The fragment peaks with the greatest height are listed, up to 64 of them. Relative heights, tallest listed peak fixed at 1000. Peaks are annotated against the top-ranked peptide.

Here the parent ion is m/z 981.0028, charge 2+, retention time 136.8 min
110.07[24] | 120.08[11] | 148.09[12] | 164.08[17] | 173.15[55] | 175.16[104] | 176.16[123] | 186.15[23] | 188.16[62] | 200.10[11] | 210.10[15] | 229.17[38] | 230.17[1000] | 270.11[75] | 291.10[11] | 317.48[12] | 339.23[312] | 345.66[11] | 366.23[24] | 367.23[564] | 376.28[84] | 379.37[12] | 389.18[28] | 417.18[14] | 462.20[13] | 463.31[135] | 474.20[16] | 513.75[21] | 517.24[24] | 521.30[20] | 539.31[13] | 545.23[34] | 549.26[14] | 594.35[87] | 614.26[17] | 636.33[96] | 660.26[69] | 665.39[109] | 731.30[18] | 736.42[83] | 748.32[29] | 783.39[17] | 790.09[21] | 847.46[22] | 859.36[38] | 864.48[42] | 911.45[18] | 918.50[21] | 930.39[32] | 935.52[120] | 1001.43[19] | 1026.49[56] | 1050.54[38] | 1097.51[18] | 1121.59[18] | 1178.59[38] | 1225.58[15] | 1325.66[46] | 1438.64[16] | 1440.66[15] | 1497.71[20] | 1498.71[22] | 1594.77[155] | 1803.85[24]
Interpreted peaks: 376.28 = y1, 463.31 = y2, 594.35 = y3, 665.39 = y4, 736.42 = y5, 864.48 = y6, 935.52 = y7, 1050.54 = y8, 1121.59 = y9, 1178.59 = y10, 1325.66 = y11, 1497.71 = y13, 1594.77 = y14, 367.23 = b1, 521.30 = b3, 636.33 = b4, 783.39 = b5, 911.45 = b7, 1026.49 = b8, 513.75 = b8^2+, 1097.51 = b9, 549.26 = b9^2+, 1225.58 = b10, 847.46 = y6-NH3, 918.50 = y7-NH3, 339.23 = a1, 200.10 = internal-AQ, 270.11 = internal-PGD, 417.18 = internal-PGDF, 474.20 = internal-PGDFG, 545.23 = internal-PGDFGA, 110.07 = Imm-H, 120.08 = Imm-F, 230.17 = intact tag, 1498.71 = y13 isotope
Best match: (tmt)-HPGDFGADAQAAMSK(tmt)
Confidence: 0.99
Alternative assignments: n/a
Modifications: a TMT 6/10/11-plex tag on the N-terminus and a TMT 6/10/11-plex tag on K15 | Precursor mass error: +1.6 ppm | Share of listed intensity explained: 79% | From protein: Myoglobin (MB, P02170) | Location: 120-134 | Protein's organism: Oryctolagus cuniculus | Precursor neutral mass: 1959.991 Da | Stretches of unproven order: none

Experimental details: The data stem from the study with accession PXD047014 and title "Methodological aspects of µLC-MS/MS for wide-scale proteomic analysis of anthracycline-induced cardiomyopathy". The origin of the sample is Oryctolagus cuniculus. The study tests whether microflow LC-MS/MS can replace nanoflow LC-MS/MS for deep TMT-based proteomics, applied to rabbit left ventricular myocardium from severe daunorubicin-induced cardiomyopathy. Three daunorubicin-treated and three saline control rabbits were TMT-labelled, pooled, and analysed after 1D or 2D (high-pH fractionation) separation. Sample conditions: strain: New Zealand White; material: left ventricular myocardium; tmt channels: daunorubicin-treated and saline control, 3 animals each. For digestion, trypsin was used. Fragmentation by HCD; spectra measured on Q Exactive.